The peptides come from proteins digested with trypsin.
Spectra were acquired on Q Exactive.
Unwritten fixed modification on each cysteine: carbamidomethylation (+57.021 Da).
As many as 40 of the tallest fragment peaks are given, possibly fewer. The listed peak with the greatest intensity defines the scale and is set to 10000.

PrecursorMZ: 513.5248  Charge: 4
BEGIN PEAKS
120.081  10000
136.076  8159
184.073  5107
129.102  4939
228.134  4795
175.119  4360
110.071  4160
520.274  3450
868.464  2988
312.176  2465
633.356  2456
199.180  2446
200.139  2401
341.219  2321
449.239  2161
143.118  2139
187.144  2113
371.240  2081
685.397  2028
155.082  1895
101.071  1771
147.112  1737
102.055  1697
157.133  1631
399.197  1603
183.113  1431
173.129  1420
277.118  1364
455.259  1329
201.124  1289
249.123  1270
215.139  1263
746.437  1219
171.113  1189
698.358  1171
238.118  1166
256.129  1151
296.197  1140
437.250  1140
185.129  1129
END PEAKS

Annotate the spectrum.
- y1, 175.119
- y2, 312.176
- y3, 449.239
- y4, 520.274
- y5, 633.356
- y6, 746.437
- b2, 228.134
- b3, 341.219
- a2, 200.139
- LG-CO internal, 143.118
- GP internal, 155.082
- LA-CO internal, 157.133
- LG internal, 171.113
- LA internal, 185.129
- FE-CO internal, 249.123
- FE internal, 277.118
- imm. E, 102.055
- imm. H, 110.071
- imm. F, 120.081
- imm. Y, 136.076

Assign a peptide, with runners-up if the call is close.
* INILGPEYFEELLAHHR	confident